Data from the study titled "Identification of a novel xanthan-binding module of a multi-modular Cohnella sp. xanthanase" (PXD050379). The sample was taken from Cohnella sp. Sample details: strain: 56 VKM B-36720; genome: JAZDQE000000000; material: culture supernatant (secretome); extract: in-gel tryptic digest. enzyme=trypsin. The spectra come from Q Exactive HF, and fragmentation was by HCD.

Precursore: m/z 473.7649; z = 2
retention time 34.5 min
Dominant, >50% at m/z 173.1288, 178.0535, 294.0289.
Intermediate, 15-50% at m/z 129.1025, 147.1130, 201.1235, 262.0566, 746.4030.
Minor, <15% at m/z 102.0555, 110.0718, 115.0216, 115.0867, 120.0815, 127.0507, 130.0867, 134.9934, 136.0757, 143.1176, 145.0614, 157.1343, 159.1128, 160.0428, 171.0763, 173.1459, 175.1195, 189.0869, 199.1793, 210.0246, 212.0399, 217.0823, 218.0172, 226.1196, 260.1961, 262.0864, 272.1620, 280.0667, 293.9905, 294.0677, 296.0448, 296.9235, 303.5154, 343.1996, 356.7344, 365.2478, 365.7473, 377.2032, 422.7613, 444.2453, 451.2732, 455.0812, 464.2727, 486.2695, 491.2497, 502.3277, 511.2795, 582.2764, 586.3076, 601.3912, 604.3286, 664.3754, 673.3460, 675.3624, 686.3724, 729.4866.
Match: SLAALNTEK
Certainty: 0.99
Alternative assignments: none
PTMs: none
Intensity explained: 36%
Bonds covered: 6 of 8
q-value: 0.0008
From protein: Tail fiber protein (KB449_26400, A0ABT6TNS8)
Residues: 407-415
Precursor neutral mass: 945.515 Da
Residues whose order the peaks leave open: S1-L2, T7-E8
Peak identities:
102.0555 immonium E
129.1025 y1-18
130.0867 y1-17
147.1130 y1
173.1288 a2
201.1235 b2
272.1620 b3
343.1996 b4
377.2032 y3
491.2497 y4
604.3286 y5
675.3624 y6
746.4030 y7
Likely co-fragmented peptide: TDKVELLK, 2+, precursor 473.29. Ions: b2 217.0823, y2 260.1961, b4 444.2453, y4 502.3277, y5 601.3912, b6 686.3724, y6 729.4866